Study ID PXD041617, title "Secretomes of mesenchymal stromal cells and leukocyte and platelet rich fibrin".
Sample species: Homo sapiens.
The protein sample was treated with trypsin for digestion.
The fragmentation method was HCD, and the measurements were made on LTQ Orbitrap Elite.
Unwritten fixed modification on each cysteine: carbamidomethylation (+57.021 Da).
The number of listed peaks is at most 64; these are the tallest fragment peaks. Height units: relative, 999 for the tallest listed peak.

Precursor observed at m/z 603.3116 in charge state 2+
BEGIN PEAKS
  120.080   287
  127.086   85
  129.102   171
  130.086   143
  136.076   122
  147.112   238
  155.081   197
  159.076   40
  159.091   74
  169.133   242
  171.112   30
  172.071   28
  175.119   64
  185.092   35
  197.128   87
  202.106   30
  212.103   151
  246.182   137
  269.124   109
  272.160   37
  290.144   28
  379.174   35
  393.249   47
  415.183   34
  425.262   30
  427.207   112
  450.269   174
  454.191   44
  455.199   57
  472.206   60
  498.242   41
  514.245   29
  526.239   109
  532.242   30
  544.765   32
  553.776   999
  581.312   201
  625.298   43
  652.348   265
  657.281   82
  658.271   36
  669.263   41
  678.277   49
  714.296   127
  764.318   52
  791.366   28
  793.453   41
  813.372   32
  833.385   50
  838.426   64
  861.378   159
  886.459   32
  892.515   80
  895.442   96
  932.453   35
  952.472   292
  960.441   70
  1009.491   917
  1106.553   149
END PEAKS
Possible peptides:
1) VPGGGWAMGFVK: 0.99
Modified residues: none
Chemical formula: C57H84N14O13S
Explained intensity: 75%
Taxon: Homo sapiens
Cleavage: one end was not made by the enzyme
Residues whose order the peaks leave open: none
Peak assignments: 120.080 is imm. F | 127.086 is int. PG-28 | 129.102 is y1-18 | 130.086 is y1-17 | 147.112 is y1 | 155.081 is int. PG | 159.091 is imm. W | 169.133 is a2 | 172.071 is int. GGG | 197.128 is b2 | 212.103 is int. PGG | 246.182 is y2 | 269.124 is int. PGGG | 393.249 is y3 | 450.269 is y4 | 526.239 is int. PGGGWA | 553.776 is y11^2 | 581.312 is y5 | 652.348 is y6 | 813.372 is b9 | 838.426 is y7 | 895.442 is y8 | 952.472 is y9 | 960.441 is b10 | 1009.491 is y10 | 1106.553 is y11